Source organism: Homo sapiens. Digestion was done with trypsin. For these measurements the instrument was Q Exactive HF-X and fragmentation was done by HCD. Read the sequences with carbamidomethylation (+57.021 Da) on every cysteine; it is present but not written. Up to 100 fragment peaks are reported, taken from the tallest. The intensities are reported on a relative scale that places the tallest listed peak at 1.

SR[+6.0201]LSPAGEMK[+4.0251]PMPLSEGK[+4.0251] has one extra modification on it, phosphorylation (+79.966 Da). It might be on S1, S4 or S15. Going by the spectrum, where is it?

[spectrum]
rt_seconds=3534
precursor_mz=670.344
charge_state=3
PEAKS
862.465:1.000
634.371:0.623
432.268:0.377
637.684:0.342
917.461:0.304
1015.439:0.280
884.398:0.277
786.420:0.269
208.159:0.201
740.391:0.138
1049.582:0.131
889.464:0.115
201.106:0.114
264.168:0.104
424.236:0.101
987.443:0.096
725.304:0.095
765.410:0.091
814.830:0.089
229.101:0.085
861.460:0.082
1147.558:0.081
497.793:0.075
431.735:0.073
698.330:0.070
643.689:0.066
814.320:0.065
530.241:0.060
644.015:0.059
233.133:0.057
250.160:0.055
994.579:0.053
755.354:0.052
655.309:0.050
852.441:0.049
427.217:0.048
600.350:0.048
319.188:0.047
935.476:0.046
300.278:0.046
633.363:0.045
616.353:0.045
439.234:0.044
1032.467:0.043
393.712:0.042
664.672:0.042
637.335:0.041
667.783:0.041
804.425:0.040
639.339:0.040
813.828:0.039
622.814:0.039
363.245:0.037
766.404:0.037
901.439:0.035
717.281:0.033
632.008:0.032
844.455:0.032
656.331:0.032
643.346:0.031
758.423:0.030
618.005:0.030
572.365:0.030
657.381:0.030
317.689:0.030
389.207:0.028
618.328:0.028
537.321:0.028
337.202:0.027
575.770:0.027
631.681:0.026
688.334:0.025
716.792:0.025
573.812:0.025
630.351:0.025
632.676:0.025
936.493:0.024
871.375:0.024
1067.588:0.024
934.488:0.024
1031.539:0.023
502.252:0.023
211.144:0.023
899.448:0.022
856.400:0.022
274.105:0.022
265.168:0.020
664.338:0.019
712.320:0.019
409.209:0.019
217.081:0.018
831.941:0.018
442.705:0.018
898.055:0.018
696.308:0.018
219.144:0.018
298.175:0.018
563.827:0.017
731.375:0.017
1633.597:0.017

S4, not S1, is consistent with b2 at 250.160 and b3 at 363.245. Supporting ion data: y6 at 634.371, y8 at 862.465 and b9 at 1015.439. Fit: S4, not S15. The modification sits at S4, so the peptide is SR[+6.0201]LS[+79.9663]PAGEMK[+4.0251]PMPLSEGK[+4.0251].

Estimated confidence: 99%
Fragment matches: {"y8": 862.465, "y6": 634.371, "b4-H3PO4": 432.268, "precursor-H3PO4+++": 637.684, "b9-H3PO4": 917.461, "b9": 1015.439, "b8": 884.398, "b8-H3PO4": 786.420, "y2": 208.159, "y14++": 740.391, "b10-H3PO4": 1049.582, "internal PM-CO": 201.106, "internal MK[+4.0251]": 264.168, "y4": 424.236, "a9": 987.443, "y7": 765.410, "internal PM": 229.101, "b10": 1147.558, "y9++": 497.793, "y8++": 431.735, "b6": 698.330, "b4": 530.241, "b2-NH3": 233.133, "b2": 250.160, "y9": 994.579, "b7": 755.354, "internal PMPLSE": 655.309, "b16-H3PO4++": 852.441, "internal PLSE": 427.217, "b6-H3PO4": 600.350, "y3-H2O": 319.188, "y6-H2O": 616.353, "internal PMPL": 439.234, "b8-H3PO4++": 393.712, "precursor-NH3+++": 664.672, "b12-H3PO4++": 639.339, "b11++": 622.814, "b3": 363.245, "b16++": 901.439, "y8-H2O": 844.455, "b7-H3PO4": 657.381, "y6++": 317.689, "y5": 537.321, "y3": 337.202, "b12++": 688.334, "b11-H3PO4++": 573.812, "a4": 502.252, "internal PL": 211.144, "a8": 856.400, "internal SEG": 274.105, "b5-H3PO4++": 265.168, "precursor-H2O+++": 664.338, "internal SE": 217.081, "b8++": 442.705, "internal PLS": 298.175, "y14-H2O++": 731.375}